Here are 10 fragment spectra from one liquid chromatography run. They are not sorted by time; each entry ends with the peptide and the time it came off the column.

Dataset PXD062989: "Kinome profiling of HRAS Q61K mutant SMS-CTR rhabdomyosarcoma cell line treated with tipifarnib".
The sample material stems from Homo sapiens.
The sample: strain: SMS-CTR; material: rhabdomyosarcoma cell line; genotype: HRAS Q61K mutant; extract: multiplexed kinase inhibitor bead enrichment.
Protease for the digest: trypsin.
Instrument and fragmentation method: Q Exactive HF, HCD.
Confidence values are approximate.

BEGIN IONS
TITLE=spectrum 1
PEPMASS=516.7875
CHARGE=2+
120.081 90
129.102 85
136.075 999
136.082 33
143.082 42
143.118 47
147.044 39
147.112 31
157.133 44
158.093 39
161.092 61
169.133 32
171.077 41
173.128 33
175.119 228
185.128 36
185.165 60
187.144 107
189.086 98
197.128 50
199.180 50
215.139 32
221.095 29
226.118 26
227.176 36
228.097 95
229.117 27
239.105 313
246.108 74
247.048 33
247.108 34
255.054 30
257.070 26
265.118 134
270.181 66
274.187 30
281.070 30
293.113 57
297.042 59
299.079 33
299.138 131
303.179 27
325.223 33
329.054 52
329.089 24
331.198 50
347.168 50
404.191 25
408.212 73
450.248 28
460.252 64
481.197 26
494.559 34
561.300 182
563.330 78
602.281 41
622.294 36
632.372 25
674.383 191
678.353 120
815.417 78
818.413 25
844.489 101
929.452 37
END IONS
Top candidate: TSGLLTIGDR
How sure: secure
Assigned peaks: 158.093 [y_1-NH3]; 161.092 [a_2]; 171.077 [b_2-H2O]; 175.119 [y_1]; 189.086 [b_2]; 228.097 [b_3-H2O]; 246.108 [b_3]; 347.168 [y_3]; 460.252 [y_4]; 561.300 [y_5]; 674.383 [y_6]; 844.489 [y_8]
Eluted at 40.0 min

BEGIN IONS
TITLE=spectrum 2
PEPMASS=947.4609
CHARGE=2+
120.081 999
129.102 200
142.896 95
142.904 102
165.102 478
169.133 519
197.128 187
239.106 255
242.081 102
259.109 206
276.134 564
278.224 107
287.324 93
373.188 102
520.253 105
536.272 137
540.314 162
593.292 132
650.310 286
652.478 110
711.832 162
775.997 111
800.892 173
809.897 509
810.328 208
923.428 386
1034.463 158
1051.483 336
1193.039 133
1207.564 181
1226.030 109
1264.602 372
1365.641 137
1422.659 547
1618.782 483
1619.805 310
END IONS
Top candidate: FQPVGTGGVQLC[Carbamidomethyl]GGGSTGSK
How sure: secure
Assigned peaks: 120.081 [F immonium]; 129.102 [y_1-H2O]; 169.133 [internal-PV-CO]; 197.128 [internal-PV]; 259.109 [b_2-NH3]; 276.134 [b_2]; 373.188 [b_3]; 536.272 [y_6]; 593.292 [y_7]; 650.310 [y_8]; 711.832 [y_16(2+)]; 800.892 [y_18-H2O(2+)]; 809.897 [y_18(2+)]; 810.328 [y_9]; 923.428 [y_10]; 1034.463 [y_11-NH3]; 1051.483 [y_11]; 1207.564 [y_13]; 1264.602 [y_14]; 1365.641 [y_15]; 1422.659 [y_16]; 1618.782 [y_18]
Eluted at 43.4 min

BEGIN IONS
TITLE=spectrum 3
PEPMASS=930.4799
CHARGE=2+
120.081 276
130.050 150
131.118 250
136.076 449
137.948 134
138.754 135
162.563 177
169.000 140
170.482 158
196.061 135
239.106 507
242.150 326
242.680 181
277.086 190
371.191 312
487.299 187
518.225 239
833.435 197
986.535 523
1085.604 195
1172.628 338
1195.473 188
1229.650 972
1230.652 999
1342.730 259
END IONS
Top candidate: IQEM[Oxidation]IGSVEEQLAQLR
How sure: secure
Assigned peaks: 242.150 [b_2]; 277.086 [internal-EM[Oxidation]]; 371.191 [b_3]; 487.299 [y_4]; 518.225 [b_4]; 986.535 [y_8]; 1085.604 [y_9]; 1172.628 [y_10]; 1229.650 [y_11]; 1230.652 [y_11 13C]; 1342.730 [y_12]
Eluted at 86.8 min

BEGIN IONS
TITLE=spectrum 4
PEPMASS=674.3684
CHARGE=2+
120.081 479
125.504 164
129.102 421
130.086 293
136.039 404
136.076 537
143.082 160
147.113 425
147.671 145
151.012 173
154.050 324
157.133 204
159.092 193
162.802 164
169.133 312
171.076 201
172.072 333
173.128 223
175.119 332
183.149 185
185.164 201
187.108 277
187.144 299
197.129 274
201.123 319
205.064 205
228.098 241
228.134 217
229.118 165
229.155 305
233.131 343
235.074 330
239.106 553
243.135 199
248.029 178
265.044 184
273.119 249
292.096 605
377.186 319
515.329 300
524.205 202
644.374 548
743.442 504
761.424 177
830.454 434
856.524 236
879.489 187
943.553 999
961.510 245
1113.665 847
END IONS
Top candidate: SM[Oxidation]GLSLVELAVGR
How sure: secure
Assigned peaks: 171.076 [b_2-CH4SO]; 175.119 [y_1]; 228.098 [b_3-CH4SO]; 228.134 [internal-AVG]; 235.074 [b_2]; 292.096 [b_3]; 515.329 [y_5]; 644.374 [y_6]; 743.442 [y_7]; 856.524 [y_8]; 943.553 [y_9]; 1113.665 [y_11]
Eluted at 88.9 min

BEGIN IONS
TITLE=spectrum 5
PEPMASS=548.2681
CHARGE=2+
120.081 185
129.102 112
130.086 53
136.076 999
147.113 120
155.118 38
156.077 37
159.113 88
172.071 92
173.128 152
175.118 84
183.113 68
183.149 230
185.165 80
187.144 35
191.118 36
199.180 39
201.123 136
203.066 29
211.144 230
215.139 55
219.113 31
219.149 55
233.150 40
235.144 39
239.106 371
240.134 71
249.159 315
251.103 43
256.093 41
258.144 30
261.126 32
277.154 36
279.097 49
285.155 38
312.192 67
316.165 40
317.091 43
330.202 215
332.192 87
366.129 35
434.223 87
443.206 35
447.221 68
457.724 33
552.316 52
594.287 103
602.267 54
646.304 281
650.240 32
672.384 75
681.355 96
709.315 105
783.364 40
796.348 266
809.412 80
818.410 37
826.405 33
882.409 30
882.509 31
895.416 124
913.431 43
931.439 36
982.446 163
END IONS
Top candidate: LSVSDFDNAK
How sure: secure
Assigned peaks: 120.081 [F immonium]; 129.102 [y_1-H2O]; 130.086 [y_1-NH3]; 147.113 [y_1]; 173.128 [a_2]; 183.113 [b_2-H2O]; 201.123 [b_2]; 332.192 [y_3]; 447.221 [y_4]; 594.287 [y_5]; 709.315 [y_6]; 796.348 [y_7]; 895.416 [y_8]; 982.446 [y_9]
Eluted at 38.7 min

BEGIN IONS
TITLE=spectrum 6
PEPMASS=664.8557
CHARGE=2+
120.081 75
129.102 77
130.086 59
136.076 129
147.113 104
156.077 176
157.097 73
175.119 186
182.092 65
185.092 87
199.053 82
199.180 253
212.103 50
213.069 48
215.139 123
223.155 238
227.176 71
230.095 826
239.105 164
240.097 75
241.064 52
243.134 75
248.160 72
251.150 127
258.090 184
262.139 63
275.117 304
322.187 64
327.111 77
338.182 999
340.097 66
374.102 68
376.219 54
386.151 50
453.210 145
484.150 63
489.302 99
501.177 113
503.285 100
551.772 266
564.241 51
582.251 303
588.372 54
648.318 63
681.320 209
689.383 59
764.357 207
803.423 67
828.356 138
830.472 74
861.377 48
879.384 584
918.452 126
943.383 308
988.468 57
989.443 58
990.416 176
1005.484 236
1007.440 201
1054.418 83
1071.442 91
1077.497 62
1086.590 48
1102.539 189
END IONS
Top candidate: LLPSDNSVIQDK
How sure: secure
Assigned peaks: 129.102 [y_1-H2O]; 130.086 [y_1-NH3]; 147.113 [y_1]; 199.180 [a_2]; 227.176 [b_2]; 262.139 [y_2]; 503.285 [y_4]; 551.772 [y_10(2+)]; 689.383 [y_6]; 803.423 [y_7]; 918.452 [y_8]; 1005.484 [y_9]; 1102.539 [y_10]
Eluted at 36.2 min

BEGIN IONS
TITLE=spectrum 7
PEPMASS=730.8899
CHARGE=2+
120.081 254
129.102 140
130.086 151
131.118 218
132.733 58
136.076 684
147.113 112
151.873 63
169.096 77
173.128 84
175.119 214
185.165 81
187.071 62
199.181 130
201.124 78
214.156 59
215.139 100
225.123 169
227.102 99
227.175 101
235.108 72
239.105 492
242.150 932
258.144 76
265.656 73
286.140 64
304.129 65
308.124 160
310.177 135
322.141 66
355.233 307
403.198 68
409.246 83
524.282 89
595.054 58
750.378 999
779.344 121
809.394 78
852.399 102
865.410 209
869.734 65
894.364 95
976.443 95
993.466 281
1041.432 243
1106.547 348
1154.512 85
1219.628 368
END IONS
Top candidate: LQLLQDPESYVR
How sure: secure
Assigned peaks: 136.076 [Y immonium]; 175.119 [y_1]; 199.181 [internal-LL-CO]; 214.156 [a_2]; 225.123 [b_2-NH3]; 227.102 [internal-PE]; 227.175 [internal-LL]; 242.150 [b_2]; 355.233 [b_3]; 524.282 [y_4]; 750.378 [y_6]; 865.410 [y_7]; 976.443 [y_8-NH3]; 993.466 [y_8]; 1106.547 [y_9]; 1219.628 [y_10]
Eluted at 77.4 min

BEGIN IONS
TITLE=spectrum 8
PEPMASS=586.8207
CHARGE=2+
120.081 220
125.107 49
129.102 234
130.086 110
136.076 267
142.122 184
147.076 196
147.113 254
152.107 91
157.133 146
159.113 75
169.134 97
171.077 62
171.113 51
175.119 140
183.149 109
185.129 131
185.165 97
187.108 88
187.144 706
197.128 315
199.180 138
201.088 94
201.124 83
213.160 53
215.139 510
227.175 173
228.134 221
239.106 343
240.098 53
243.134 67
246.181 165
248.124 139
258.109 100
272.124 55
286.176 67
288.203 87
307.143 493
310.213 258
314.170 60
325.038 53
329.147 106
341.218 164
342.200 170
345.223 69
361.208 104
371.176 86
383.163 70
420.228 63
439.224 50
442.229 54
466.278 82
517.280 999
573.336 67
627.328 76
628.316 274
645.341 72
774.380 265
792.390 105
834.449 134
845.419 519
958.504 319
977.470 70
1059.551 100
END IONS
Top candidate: LTLAEQPIC[Carbamidomethyl]K
How sure: secure
Assigned peaks: 129.102 [y_1-H2O]; 130.086 [y_1-NH3]; 147.113 [y_1]; 157.133 [internal-LA-CO]; 185.129 [internal-LA]; 187.144 [a_2]; 197.128 [b_2-H2O]; 201.088 [internal-AE]; 215.139 [b_2]; 240.098 [internal-EQ-H2O]; 258.109 [internal-EQ]; 286.176 [internal-TLA]; 307.143 [y_2]; 310.213 [b_3-H2O]; 314.170 [internal-LAE]; 329.147 [internal-AEQ]; 371.176 [internal-PIC[Carbamidomethyl]]; 420.228 [y_3]; 442.229 [internal-LAEQ]; 517.280 [y_4]; 628.316 [y_5-NH3]; 645.341 [y_5]; 774.380 [y_6]; 845.419 [y_7]; 958.504 [y_8]; 1059.551 [y_9]
Eluted at 34.4 min

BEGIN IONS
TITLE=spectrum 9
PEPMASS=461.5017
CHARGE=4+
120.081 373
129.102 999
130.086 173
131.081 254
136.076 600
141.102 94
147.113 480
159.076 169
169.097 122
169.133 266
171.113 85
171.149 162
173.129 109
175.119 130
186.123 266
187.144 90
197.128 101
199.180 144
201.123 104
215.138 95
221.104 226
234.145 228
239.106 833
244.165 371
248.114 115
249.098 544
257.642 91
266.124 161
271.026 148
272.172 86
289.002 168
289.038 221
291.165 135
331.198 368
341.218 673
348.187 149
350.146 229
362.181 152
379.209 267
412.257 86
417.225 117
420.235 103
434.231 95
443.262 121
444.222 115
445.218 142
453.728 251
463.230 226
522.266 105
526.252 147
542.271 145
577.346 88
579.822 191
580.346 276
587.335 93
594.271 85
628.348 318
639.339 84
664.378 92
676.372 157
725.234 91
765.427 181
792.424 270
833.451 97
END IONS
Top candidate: QHIYQPVGKPDPAAPPK
How sure: secure
Assigned peaks: 129.102 [y_1-H2O]; 130.086 [y_1-NH3]; 136.076 [Y immonium]; 147.113 [y_1]; 171.113 [y_3(2+)]; 244.165 [y_2]; 248.114 [b_2-H2O]; 249.098 [b_2-NH3]; 266.124 [b_2]; 341.218 [y_3]; 348.187 [y_7(2+)]; 362.181 [b_3-NH3]; 379.209 [b_3]; 412.257 [y_4]; 453.728 [b_8-NH3(2+)]; 542.271 [b_4]; 580.346 [y_6]; 587.335 [y_12(2+)]; 792.424 [y_8]
Eluted at 23.9 min

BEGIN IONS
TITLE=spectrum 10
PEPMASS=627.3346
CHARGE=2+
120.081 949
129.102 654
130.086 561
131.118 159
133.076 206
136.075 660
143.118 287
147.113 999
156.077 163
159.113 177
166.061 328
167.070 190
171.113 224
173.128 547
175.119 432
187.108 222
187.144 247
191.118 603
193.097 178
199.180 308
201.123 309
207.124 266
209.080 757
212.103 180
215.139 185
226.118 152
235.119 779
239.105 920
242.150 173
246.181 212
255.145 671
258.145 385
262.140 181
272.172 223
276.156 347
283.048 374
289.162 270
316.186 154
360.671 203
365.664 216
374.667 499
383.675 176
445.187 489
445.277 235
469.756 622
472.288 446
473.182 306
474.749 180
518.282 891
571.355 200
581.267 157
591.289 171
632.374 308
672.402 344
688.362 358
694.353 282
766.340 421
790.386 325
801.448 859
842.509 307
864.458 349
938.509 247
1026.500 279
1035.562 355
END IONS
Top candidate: AFPHLQDAQVK
How sure: secure
Assigned peaks: 120.081 [F immonium]; 129.102 [y_1-H2O]; 130.086 [y_1-NH3]; 147.113 [y_1]; 191.118 [a_2]; 246.181 [y_2]; 445.277 [y_4]; 469.756 [y_8(2+)]; 518.282 [y_9(2+)]; 591.289 [internal-PHLQD]; 688.362 [y_6]; 801.448 [y_7]; 938.509 [y_8]; 1035.562 [y_9]
Eluted at 28.6 min